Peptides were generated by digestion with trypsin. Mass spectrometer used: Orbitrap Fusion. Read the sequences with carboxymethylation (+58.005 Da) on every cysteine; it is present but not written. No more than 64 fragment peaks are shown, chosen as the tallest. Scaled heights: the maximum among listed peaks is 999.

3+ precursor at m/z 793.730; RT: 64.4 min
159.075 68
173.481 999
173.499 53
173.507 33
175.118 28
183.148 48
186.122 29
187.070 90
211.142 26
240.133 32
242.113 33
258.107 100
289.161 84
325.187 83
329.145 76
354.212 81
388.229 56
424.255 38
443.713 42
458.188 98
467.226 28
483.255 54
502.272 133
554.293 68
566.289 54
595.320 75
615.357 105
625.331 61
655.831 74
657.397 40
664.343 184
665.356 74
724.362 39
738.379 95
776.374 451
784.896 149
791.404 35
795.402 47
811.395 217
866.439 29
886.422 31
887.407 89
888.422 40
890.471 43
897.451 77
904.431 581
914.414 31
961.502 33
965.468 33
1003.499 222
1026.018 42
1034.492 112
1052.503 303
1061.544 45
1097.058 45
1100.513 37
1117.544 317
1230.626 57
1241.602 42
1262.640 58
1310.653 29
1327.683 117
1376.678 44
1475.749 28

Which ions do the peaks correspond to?
y1 175.118
y2 289.161
y3 388.229
y4 502.272
y5 615.357
y6 776.374
y7 904.431
y8 1003.499
y9 1117.544
y10 1230.626
y11 1327.683
y11(2+) 664.343
y14(2+) 784.896
y17(2+) 897.451
y18(2+) 961.502
y19(2+) 1026.018
y20(2+) 1061.544
y21(2+) 1097.058
b2 187.070
b3 258.107
b4 329.145
b5 458.188
b9 811.395
b11 965.468
b12 1052.503
b14 1262.640
b15 1376.678
b16 1475.749
b16(2+) 738.379
y7-NH3 887.407
y9-NH3 1100.513
y11-NH3 1310.653
y11-NH3(2+) 655.831
b12-H2O 1034.492
a2 159.075
int(PL-CO) 183.148
int(PL) 211.142
int(PGS) 242.113
int(PLN) 325.187
int(KPGA) 354.212
int(PLNV) 424.255
int(PGAPGS) 467.226
int(PGSPLN) 566.289

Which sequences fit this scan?
DAAAEKPGAPGSPLNVQCLNVNR
How sure: 0.99

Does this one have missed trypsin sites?
Missed cleavages: none.